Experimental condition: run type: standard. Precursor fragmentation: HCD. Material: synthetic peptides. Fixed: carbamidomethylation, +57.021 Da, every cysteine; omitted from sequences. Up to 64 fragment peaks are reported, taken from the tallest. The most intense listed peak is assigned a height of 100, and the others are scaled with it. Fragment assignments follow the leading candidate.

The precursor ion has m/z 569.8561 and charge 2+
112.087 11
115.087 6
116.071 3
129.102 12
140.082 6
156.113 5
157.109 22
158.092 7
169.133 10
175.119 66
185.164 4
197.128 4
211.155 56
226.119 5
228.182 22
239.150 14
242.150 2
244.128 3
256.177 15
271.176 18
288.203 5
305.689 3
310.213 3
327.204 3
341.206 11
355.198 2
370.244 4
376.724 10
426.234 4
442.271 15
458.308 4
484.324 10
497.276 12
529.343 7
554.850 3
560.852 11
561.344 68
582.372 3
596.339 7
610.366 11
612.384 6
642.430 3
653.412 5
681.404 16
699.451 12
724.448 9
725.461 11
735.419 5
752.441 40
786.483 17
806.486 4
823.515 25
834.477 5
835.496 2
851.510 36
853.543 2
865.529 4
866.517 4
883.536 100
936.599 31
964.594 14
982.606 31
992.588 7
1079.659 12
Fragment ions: y1+ (175.119); y2+ (288.203); y4+ (458.308); y5+ (529.343); y6+ (642.430); y7+ (699.451); y8+ (786.483); y9+ (883.536); y9++ (442.271); y10+ (982.606); b2+ (256.177); b6+ (610.366); b6++ (305.689); b7+ (681.404); b7++ (341.206); b8+ (752.441); b8++ (376.724); b9+ (851.510); b10+ (964.594); y1-H2O+ (157.109); y1-NH3+ (158.092); y2-NH3+ (271.176); y3-NH3+ (370.244); y9-H2O+ (865.529); y9-NH3+ (866.517); b2-NH3+ (239.150); b8-NH3+ (735.419); b9-NH3+ (834.477); a2+ (228.182); a6+ (582.372); a7+ (653.412); a8+ (724.448); a9+ (823.515); a10+ (936.599); precursor-H2O++ (560.852); precursor-NH3++ (561.344); int. VP-CO (169.133); int. VP (197.128); int. GLA (242.150); int. PSGL (355.198); int. PSGLA (426.234); imm R-NH3 (112.087)
Call: RVPSGLAAVIR (prob. 99%)
Modified residues: none; Molecular formula: C50H91N17O13; Precursor mass error: -0.5 ppm